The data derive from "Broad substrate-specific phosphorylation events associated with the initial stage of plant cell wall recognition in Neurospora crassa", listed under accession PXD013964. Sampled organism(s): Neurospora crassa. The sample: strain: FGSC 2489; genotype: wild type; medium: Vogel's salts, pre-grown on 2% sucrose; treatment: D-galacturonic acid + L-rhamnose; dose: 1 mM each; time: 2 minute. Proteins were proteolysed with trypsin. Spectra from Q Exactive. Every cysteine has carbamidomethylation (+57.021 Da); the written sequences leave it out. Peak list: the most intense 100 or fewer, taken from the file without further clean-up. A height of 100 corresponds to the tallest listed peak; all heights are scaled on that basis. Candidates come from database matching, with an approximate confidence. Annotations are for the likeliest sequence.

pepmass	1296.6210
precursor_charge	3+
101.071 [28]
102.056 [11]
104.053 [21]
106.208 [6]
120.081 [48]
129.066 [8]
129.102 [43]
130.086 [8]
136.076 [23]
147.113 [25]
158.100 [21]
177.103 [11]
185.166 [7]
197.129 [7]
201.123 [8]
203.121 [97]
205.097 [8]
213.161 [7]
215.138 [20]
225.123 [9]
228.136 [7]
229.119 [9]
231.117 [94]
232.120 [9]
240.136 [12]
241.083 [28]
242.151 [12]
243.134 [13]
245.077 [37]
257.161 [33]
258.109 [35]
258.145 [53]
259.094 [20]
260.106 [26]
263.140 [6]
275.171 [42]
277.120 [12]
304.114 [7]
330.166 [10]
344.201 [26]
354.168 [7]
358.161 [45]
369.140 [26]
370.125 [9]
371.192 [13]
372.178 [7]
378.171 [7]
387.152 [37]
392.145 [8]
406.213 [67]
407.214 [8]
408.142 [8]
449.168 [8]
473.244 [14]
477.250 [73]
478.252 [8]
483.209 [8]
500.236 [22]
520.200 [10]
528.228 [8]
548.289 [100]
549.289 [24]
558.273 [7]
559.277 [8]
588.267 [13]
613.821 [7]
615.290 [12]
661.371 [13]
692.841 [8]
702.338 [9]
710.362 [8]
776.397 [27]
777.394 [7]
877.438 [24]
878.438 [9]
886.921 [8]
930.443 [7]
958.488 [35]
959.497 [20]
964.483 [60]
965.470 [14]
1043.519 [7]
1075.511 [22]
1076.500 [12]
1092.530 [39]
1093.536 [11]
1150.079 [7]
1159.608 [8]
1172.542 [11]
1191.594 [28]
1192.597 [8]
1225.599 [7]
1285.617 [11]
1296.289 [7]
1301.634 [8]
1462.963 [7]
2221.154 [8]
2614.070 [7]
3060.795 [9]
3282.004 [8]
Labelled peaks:
y1 +K	147.113
y2 +Q	275.171
y3 +M	406.213
y4 +A	477.250
y5 +A	548.289
y6 +I	661.371
y7 +D	776.397
y8 +T	877.438
y9 +S	964.483
y10 +Q	1092.530
y11 +V	1191.594
b2 +MV	231.117
b3 +I	344.201
b4 +E	473.244
b5 +D	588.267
b8 +EKI	958.488
b18^2	1043.519
y1-H2O	129.102
y1-NH3	130.086
y2-H2O	257.161
y2-NH3	258.145
y10-NH3	1075.511
b12-H2O^2	692.841
a2	203.121
internal AG	129.066
internal GF-CO	177.103
internal VI-CO	185.166
internal IS	201.123
internal GF	205.097
internal VI	213.161
internal IE-CO	215.138
internal IE-H2O	225.123
internal VQ	228.136
internal LD	229.119
internal EE-H2O	241.083
internal LQ	242.151
internal IE	243.134
internal ED	245.077
internal QE	258.109
internal EE	259.094
internal MQ	260.106
internal YV	263.140
internal FE	277.120
internal STD	304.114
internal TDI	330.166
internal EEI-H2O	354.168
internal IED	358.161
internal QEE-H2O	369.140
internal ELQ	371.192
internal EEI	372.178
internal QEE	387.152
internal FED	392.145
internal EDY	408.142
internal GFED	449.168
internal ELQE	500.236
imm Q	101.071
imm E	102.056
imm M	104.053
imm F	120.081
imm Y	136.076
b2 M+1	232.120
y3 M+1	407.214
y4 M+1	478.252
y5 M+1	549.289
y7 M+1	777.394
y8 M+1	878.438
b8 M+1	959.497
y10 M+1	1093.536
y11 M+1	1192.597
Candidate: MVIEDEKISLDELQEEIAGFEDYVQSTDIAAMQK - 0.99
Mods: none
Calculated monoisotopic mass: 3886.8380 Da
Mass error: +0.8 ppm
Matched intensity: 86%
Taxon: Neurospora crassa
Termini: one end was not made by the enzyme
Residues the ladder does not order: M1-V2, E6-I8, S9-A18, G19-Y23